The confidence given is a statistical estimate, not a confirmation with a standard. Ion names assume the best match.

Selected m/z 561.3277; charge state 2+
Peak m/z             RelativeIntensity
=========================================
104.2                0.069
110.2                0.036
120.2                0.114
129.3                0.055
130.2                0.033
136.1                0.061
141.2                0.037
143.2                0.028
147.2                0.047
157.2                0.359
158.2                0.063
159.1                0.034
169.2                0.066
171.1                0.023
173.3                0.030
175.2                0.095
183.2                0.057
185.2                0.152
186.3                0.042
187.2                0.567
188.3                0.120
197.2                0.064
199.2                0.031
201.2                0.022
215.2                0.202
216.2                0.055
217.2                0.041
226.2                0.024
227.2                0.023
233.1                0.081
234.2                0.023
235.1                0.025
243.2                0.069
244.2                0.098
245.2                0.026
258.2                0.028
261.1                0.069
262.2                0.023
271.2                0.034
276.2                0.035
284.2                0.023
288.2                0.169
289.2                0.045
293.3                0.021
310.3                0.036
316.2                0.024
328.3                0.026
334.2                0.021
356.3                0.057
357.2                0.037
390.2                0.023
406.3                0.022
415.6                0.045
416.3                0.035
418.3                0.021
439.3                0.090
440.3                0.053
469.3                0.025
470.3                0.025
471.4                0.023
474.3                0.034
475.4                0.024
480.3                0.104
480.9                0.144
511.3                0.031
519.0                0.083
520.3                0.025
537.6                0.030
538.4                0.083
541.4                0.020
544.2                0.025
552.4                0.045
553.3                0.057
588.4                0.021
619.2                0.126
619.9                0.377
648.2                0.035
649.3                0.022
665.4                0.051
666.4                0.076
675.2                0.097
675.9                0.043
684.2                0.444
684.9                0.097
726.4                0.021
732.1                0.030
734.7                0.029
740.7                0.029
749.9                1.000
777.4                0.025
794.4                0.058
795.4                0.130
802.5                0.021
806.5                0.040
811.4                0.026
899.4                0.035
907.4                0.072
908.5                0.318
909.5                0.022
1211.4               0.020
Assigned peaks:
m/z 136.1: imm Y
m/z 147.2: y1
m/z 187.2: a2
m/z 197.2: b2-H2O
m/z 215.2: b2
m/z 258.2: y2-H2O
m/z 276.2: y2
m/z 310.3: b3-H2O
m/z 328.3: b3
m/z 439.3: y3
m/z 777.4: y6-NH3
m/z 794.4: y6
m/z 907.4: y7
Candidate: TLLELLYEK (0.90)
Mods: none
Elemental formula: C53H88N10O16
Calculated mass: 1120.6380 Da
Explained intensity: 17%
Cleavages seen: 5 of 8
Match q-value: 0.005
Protein match: Uncharacterized protein (SPN3US_0132, G5DEM5)
Taxon: Salmonella phage
Observed mass: 1120.641 Da
Order not shown by the fragments: T1-L2, E4-L6

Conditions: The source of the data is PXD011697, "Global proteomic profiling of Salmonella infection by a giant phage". Organism: Salmonella phage SPN3US. Experimental condition: material: cells; medium: M9CA medium with glucose. Proteins were subjected to digestion with trypsin. Spectra were acquired on Orbitrap Fusion Lumos. Expect fragment mass errors of up to 0.5 m/z.